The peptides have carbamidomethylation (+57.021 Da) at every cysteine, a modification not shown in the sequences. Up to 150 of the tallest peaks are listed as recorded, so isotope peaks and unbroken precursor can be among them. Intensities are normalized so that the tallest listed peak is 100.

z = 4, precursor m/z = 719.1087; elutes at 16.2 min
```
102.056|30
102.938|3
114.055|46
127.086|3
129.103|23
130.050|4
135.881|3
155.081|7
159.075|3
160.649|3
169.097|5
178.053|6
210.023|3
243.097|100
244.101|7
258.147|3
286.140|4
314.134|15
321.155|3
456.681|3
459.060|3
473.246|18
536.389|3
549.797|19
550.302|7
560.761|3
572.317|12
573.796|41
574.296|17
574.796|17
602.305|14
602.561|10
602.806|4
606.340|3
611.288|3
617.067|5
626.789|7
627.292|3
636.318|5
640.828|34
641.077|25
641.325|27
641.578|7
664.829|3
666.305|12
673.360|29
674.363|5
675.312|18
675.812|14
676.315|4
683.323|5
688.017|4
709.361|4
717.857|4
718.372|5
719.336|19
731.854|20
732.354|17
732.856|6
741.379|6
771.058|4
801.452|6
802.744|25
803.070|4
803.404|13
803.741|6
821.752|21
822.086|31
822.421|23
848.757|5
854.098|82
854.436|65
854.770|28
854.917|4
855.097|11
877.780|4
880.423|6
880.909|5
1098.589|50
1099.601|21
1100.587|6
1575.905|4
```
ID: (ac)-AEAPGPSGESRGHSATQLPAEKTVGGPSR [0.90]
Modified residues: acetylation on the N-terminus; Calculated mass: 2872.4064 Da; Precursor error: -0.2 ppm; Bond coverage: 12 of 28; From protein: Testis-specific H1 histone (H1-7, Q75WM6); Protein positions: 23-51; Species: Homo sapiens; Neutral mass: 2872.406 Da
Ions assigned: 243.097 (b2); 854.098 (y26+++); 854.436 (y26+++ iso1); 1098.589 (y11); 114.055 (b1); 640.828 (y26++++); 822.086 (y25+++ iso1); 102.056 (immonium E); 673.360 (y7); 854.770 (y26+++ iso2); 641.325 (y26++++ iso2); 802.744 (y24+++); 641.077 (y26++++ iso1); 822.421 (y25+++ iso2); 1099.601 (y11 iso1); 821.752 (y25+++); 549.797 (y11++); 473.246 (y5); 314.134 (b3); 572.317 (y6); 855.097 (y26+++ iso3); 155.081 (internal PG); 550.302 (y11++ iso1); 641.578 (y26++++ iso3); 244.101 (b2 iso1); 741.379 (y22+++); 801.452 (y8); 169.097 (internal AP); 674.363 (y7 iso1); 286.140 (a3); 877.780 (y27+++); 606.340 (y12++); 560.761 (b12-H2O++); 258.147 (internal EK); 127.086 (internal PG-CO); 159.075 (internal SA)

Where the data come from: The biological material was derived from Homo sapiens. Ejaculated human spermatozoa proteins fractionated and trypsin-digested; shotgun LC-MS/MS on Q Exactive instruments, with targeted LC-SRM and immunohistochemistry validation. Sample conditions: material: ejaculated spermatozoa. Method used for fragmentation: HCD.